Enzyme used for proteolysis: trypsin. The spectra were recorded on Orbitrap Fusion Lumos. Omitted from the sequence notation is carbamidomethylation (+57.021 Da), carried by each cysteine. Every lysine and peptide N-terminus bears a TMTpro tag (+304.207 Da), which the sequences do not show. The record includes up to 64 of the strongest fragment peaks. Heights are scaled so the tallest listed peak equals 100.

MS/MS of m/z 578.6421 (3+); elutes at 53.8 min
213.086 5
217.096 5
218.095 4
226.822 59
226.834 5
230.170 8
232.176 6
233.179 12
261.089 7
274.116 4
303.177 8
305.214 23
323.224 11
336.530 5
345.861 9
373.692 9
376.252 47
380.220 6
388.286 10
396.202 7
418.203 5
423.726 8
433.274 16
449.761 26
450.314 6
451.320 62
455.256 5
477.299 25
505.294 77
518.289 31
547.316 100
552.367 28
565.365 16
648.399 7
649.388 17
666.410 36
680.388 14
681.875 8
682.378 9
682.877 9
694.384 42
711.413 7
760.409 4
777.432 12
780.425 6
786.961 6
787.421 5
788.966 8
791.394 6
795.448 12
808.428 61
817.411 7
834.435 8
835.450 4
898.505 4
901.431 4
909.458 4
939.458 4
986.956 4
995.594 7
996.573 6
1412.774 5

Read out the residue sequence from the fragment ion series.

The neutral mass calculated from the precursor m/z 578.6421 and charge 3+ is 1732.904 Da.

For the y series, read from the C-terminus and start from water plus a proton (19.018):
y1 451.320: +432.302 = K(+304.21)
y2 552.367: +101.047 = T
y3 666.410: +114.043 = N
y4 795.448: +129.038 = E
Subtracting the last y ion from MH+: 938.46 = residues left unassigned

Here is the b series, read from the N-terminus and starting from a proton (1.007):
b1 376.252: +375.245 = A with the terminal +304.21
b2 433.274: +57.022 = G
b3 547.316: +114.042 = N
b4 694.384: +147.068 = F
b5 808.428: +114.044 = N

Between the cleavages of b 808.428 and y 795.448, by the precursor mass: 131.04 = M

The matched peptide reads AGNFNMENTK and has a calculated mass of 1732.906 Da.

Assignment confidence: 99%
Peak annotations:
* 261.089 = internal ME
* 305.214 = whole tag
* 376.252 = b1
* 433.274 = b2
* 451.320 = y1
* 547.316 = b3
* 552.367 = y2
* 648.399 = y3-18
* 649.388 = y3-17
* 666.410 = y3
* 694.384 = b4
* 791.394 = b5-17
* 795.448 = y4
* 808.428 = b5